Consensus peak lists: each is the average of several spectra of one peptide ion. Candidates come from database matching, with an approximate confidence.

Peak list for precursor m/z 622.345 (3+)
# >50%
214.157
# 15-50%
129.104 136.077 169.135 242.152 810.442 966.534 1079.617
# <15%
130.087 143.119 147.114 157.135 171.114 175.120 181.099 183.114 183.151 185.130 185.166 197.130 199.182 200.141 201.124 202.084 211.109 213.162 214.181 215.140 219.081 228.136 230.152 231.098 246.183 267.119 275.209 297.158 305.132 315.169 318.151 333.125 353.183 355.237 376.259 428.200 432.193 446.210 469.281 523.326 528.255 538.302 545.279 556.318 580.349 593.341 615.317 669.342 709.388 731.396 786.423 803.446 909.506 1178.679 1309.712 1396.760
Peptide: (cam)-ALLNSMVIGVTEGFTKK
Conf.: almost certain, 99%
Runners-up: none
Molecular formula: C83H141N21O25S; Matched intensity: 78%; Bond coverage: 15 of 16; Organism: Escherichia coli; Residues the ladder does not order: A1-L2
Explained peaks: 129.104 y1-H2O; 130.087 y1-NH3; 143.119 int. IG-CO; 147.114 y1; 171.114 int. IG; 183.114 int. VT-H2O; 185.166 int. VI-CO; 200.141 int. LN-CO; 201.124 int. VT; 202.084 int. NS; 213.162 int. VI; 214.157 a2; 219.081 int. SM; 228.136 int. LN; 230.152 int. TK; 231.098 int. TE; 242.152 b2; 275.209 y2; 297.158 int. LNS-H2O; 315.169 int. LNS; 318.151 int. SMV; 333.125 int. NSM; 355.237 b3; 376.259 y3; 432.193 int. NSMV; 446.210 int. LNSM; 469.281 b4; 523.326 y4; 538.302 b5-H2O; 556.318 b5; 580.349 y5; 669.342 b6-H2O; 709.388 y6; 786.423 b7; 803.446 y15-H2O++; 810.442 y7; 909.506 y8; 966.534 y9; 1079.617 y10; 1178.679 y11; 1309.712 y12; 1396.760 y13

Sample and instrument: Sample origin: Escherichia coli. Fragmentation was done with HCD.